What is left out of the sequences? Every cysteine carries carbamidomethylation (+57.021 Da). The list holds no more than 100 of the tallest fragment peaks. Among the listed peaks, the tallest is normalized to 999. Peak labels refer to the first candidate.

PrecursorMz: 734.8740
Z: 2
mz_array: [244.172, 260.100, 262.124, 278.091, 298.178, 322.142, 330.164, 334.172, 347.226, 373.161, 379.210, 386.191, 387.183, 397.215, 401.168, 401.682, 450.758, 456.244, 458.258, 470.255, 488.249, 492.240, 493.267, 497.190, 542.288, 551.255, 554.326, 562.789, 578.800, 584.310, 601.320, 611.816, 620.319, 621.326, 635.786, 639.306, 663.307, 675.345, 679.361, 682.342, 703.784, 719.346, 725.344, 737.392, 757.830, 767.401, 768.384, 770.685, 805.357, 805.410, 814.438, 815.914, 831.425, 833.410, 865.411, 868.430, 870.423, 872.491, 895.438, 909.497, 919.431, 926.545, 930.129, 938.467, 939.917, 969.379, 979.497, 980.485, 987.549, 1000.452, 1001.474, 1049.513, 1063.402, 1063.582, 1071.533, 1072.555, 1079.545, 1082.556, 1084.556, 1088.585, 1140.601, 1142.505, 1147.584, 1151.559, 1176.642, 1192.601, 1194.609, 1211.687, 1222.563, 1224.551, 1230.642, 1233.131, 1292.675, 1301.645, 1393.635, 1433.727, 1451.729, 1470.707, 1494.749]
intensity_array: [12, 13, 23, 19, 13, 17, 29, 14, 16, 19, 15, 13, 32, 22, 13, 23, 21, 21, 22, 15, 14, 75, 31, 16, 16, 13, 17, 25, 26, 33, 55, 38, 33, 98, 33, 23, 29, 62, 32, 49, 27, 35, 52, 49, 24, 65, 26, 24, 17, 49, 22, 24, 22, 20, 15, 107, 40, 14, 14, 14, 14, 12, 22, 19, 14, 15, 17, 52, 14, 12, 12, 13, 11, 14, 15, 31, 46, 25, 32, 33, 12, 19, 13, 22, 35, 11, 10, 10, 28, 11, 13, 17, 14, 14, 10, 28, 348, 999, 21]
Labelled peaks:
ion	m/z
y5	620.319
y6	767.401
y7	868.430
y8	1082.556
b3	330.164
b4	387.183
b5	601.320
b10	1147.584
y10-18(2+)	611.816
b7-18	831.425
b11-17(2+)	639.306
Ranked matches:
  LDTGK(hib)TFQAVM(ox)R [low, 40%]
  something else [low, 60%]
Precursor neutral mass: 1467.733 Da

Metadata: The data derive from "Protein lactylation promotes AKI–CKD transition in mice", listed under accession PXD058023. Species of origin: Mus musculus. The study asks whether protein lactylation drives the transition from acute kidney injury to chronic kidney disease in mice. Severe and moderate ischemic AKI models (35 or 25 min bilateral renal ischemia) were compared, and the lactylome of kidney tissue was profiled over time after injury. Conditions of this sample: material: kidney. The proteins had been digested by trypsin. Spectra were acquired on timsTOF Pro. Note that fragments of known charge are reported as if singly charged.